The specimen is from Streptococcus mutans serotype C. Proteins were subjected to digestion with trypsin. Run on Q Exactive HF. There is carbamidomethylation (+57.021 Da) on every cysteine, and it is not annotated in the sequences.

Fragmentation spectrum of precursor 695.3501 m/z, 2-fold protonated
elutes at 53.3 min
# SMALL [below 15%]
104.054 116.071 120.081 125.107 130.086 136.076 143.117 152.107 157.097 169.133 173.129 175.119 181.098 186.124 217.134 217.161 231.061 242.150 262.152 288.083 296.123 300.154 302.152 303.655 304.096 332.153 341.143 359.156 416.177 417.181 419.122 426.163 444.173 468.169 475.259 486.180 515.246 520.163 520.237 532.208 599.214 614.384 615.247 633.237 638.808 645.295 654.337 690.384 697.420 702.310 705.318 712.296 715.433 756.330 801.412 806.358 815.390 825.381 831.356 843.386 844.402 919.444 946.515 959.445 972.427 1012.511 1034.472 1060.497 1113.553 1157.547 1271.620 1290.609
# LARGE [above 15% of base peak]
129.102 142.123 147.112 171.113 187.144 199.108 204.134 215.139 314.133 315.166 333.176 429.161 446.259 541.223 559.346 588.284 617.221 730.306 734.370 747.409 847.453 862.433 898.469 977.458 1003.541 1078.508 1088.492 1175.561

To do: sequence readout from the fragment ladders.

The neutral mass calculated from the precursor m/z 695.3501 and charge 2+ is 1388.686 Da.

The y ladder begins at 19.018 (water plus a proton) and is read from the C-terminus:
y1 147.112: +128.094 = K
y2 204.134: +57.022 = G
y3 333.176: +129.042 = E
y4 446.259: +113.083 = L/I
y5 559.346: +113.087 = L/I
y6 690.384: +131.038 = M
y7 747.409: +57.025 = G
y8 862.433: +115.024 = D
y9 977.458: +115.025 = D
y10 1078.508: +101.050 = T
y11 1175.561: +97.053 = P
Last y ion to MH+: 214.13 = a mass that would fit L/I + T

b ladder, starting at 1.007 for a proton, read from the N-terminus:
b2 215.139: +214.132 = a mass that would fit L/I + T
b? 831.356: +616.217 = an open gap

The steps fix [214.132 Da]PTDDGMLLEGK, where a mass stands for residues that they leave open. Leu and Ile weigh the same, so both are written L.

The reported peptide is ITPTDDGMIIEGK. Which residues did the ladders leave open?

The gap of 214.132 is IT, calculated 214.132.
Total: 1388.686 Da calculated, 1388.686 Da from the precursor.

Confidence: high, 99%
Marked peaks:
- 104.054: imm. M
- 129.102: y1-H2O
- 130.086: y1-NH3
- 147.112: y1
- 181.098: internal TP-H2O
- 186.124: y2-H2O
- 187.144: a2
- 199.108: internal TP
- 204.134: y2
- 215.139: b2
- 231.061: internal DD
- 288.083: internal DDG
- 296.123: internal PTD-H2O
- 300.154: internal TPT
- 302.152: internal GMI
- 304.096: internal DGM
- 314.133: internal PTD
- 315.166: y3-H2O
- 333.176: y3
- 417.181: internal DGMI
- 419.122: internal DDGM
- 429.161: internal PTDD
- 446.259: y4
- 486.180: internal PTDDG
- 559.346: y5
- 588.284: y11(2+)
- 617.221: internal PTDDGM
- 638.808: y12(2+)
- 690.384: y6
- 747.409: y7
- 831.356: b8
- 862.433: y8
- 959.445: y9-H2O
- 977.458: y9
- 1060.497: y10-H2O
- 1078.508: y10
- 1157.547: y11-H2O
- 1175.561: y11
Further peaks fit a co-eluting peptide: VAALDLTDDAATGR/2 at m/z 694.85, with b2 171.113, y1 175.119, b3 242.150, y5 475.259, y7 705.318, y9 919.444, y10 1034.472